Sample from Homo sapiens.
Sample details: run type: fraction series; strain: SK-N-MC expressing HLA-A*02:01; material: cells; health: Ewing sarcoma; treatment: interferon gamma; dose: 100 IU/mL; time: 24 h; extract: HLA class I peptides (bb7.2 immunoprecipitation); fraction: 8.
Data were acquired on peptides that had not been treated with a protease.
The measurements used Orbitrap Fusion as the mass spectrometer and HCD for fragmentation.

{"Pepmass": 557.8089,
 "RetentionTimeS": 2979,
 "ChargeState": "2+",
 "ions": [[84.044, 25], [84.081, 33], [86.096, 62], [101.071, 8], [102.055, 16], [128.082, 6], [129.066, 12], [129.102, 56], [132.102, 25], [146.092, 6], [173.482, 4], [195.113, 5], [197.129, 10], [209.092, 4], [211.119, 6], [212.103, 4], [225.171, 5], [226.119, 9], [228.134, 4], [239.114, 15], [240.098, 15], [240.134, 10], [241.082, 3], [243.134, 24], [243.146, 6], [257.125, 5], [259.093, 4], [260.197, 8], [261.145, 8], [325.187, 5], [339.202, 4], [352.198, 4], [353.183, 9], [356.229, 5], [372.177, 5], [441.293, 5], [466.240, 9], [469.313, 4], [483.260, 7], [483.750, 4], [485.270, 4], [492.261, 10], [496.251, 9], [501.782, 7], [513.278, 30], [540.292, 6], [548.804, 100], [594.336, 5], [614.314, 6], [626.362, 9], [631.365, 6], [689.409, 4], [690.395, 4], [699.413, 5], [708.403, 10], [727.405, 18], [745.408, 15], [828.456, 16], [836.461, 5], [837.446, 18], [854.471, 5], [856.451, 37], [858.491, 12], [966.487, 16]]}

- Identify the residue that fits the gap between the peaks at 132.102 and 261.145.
  A difference of 129.043 is observed; it matches glutamate (E), residue mass 129.043.

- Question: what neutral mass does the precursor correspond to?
  It comes to 1113.603 Da, via (m/z − 1.00728) × 2.

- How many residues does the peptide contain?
  Its length is 9 residues.

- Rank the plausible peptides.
  1. QQINKLEEL	0.99

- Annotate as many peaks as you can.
  84.044 immonium E-H2O; 84.081 immonium K-NH3; 86.096 immonium L/I; 101.071 a1; 102.055 immonium E; 132.102 y1; 228.134 int. IN; 239.114 b2-H2O; 240.098 b2-NH3; 241.082 int. EE-H2O; 243.134 y2-H2O; 243.146 int. NK; 257.125 b2; 259.093 int. EE; 261.145 y2; 352.198 b3-H2O; 353.183 b3-NH3; 356.229 int. INK; 372.177 y3-H2O; 466.240 b4-H2O; 469.313 int. INKL; 483.260 b8-H2O^2; 483.750 b8-NH3^2; 485.270 int. NKLE; 492.261 b8^2; 548.804 parent-H2O^2; 594.336 b5-H2O; 631.365 y5; 708.403 b6-NH3; 745.408 y6; 836.461 b7-H2O; 837.446 b7-NH3; 854.471 b7; 858.491 y7; 966.487 b8-NH3

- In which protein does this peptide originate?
  Regulator of nonsense transcripts 1 (UPF1, Q92900), residues 260 to 268.